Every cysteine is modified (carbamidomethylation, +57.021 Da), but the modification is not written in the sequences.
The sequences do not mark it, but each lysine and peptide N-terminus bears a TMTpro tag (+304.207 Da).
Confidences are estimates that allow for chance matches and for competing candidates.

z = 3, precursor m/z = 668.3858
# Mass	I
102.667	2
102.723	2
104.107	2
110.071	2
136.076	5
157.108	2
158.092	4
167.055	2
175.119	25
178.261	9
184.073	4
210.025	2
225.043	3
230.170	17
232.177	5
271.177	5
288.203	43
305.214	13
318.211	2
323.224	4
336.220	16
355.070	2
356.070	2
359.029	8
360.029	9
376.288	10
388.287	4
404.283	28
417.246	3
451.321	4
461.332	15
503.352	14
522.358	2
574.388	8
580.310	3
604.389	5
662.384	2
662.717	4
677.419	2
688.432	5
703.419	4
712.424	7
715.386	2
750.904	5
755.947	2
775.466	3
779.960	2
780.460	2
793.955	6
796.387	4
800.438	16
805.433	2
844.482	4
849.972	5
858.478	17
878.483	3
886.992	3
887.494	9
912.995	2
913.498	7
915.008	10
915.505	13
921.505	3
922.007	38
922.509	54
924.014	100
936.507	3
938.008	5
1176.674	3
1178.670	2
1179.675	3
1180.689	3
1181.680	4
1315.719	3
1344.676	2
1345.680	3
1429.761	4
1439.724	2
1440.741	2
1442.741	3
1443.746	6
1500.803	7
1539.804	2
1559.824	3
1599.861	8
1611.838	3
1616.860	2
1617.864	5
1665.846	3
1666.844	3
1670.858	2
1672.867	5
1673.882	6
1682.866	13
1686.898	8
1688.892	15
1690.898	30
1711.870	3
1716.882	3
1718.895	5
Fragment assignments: 175.119 y1 | 288.203 y2 | 417.246 y3 | 580.310 y4 | 796.387 y6 | 1315.719 y8 | 1429.761 y9 | 715.386 y9^2+ | 1500.803 y10 | 750.904 y10^2+ | 1599.861 y11 | 800.438 y11^2+ | 404.283 b1 | 503.352 b2 | 574.388 b3 | 688.432 b4 | 775.466 b5 | 604.389 b6^2+ | 712.424 b8^2+ | 793.955 b9^2+ | 858.478 b10^2+ | 157.108 y1-H2O | 158.092 y1-NH3 | 271.177 y2-NH3 | 703.419 b8-H2O^2+ | 849.972 b10-NH3^2+ | 376.288 a1 | 662.384 p-H2O^3+ | 662.717 p-NH3^3+ | 136.076 immonium Y | 305.214 tag ion
Call: VVANSKESYELR - confident
Mods: only the fixed ones; Elemental formula: C76[13C]14H149N19[15N]4O27; Precursor error: +0.6 ppm; Share of listed intensity explained: 34%; Bond coverage: 10 of 11; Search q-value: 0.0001; Protein: Large ribosomal subunit protein eL22 (Rpl22, P67984); Protein's organism: Mus musculus; Measured neutral mass: 2002.136 Da; Order taken from the database: E7-S8

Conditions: The sample is from Mus musculus. Experimental condition: material: heart. Digestion: trypsin. Spectra were acquired by HCD fragmentation; the instrument was Orbitrap Fusion Lumos.